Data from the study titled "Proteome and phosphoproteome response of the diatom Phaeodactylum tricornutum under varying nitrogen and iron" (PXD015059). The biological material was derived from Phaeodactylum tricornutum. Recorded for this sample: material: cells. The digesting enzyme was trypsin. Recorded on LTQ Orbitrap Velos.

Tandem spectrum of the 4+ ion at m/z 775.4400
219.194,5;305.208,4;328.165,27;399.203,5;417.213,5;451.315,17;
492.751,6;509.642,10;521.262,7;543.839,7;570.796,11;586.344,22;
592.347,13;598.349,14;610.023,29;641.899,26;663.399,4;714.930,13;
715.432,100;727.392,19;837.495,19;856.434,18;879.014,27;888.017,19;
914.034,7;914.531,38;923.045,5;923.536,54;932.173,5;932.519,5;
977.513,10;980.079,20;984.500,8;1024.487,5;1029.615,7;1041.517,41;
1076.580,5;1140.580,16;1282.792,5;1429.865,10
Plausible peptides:
#1 [+304.2054]-K[+304.2054]FTTPVFPFTAIVGQEEM[+15.9949]K[+304.2054]: 0.99
Modifications: an iTRAQ 8-plex tag on the N-terminus, an iTRAQ 8-plex tag on K1, oxidation on M18 and an iTRAQ 8-plex tag on K19
Formula: C123[13C]21H228N31[15N]3O38S
Bond coverage: 13 of 18
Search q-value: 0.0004
Assigned peaks: 417.213 [int PFTA]; 451.315 [y(1)]; 492.751 [y(5)++]; 521.262 [y(6)++]; 543.839 [b(4)++]; 570.796 [y(7)++]; 598.349 [y(2)]; 641.899 [b(6)++]; 663.399 [y(3)-CH4SO]; 715.432 [b(7)++]; 727.392 [y(3)]; 837.495 [b(9)++]; 856.434 [y(4)]; 879.014 [b(10)-H2O++]; 888.017 [b(10)++]; 914.531 [b(11)-H2O++]; 923.536 [b(11)++]; 977.513 [y(6)-CH4SO]; 980.079 [b(12)++]; 984.500 [y(5)]; 1024.487 [y(6)-NH3]; 1029.615 [b(13)++]; 1041.517 [y(6)]; 1076.580 [y(7)-CH4SO]; 1140.580 [y(7)]; 1282.792 [b(6)]; 1429.865 [b(7)]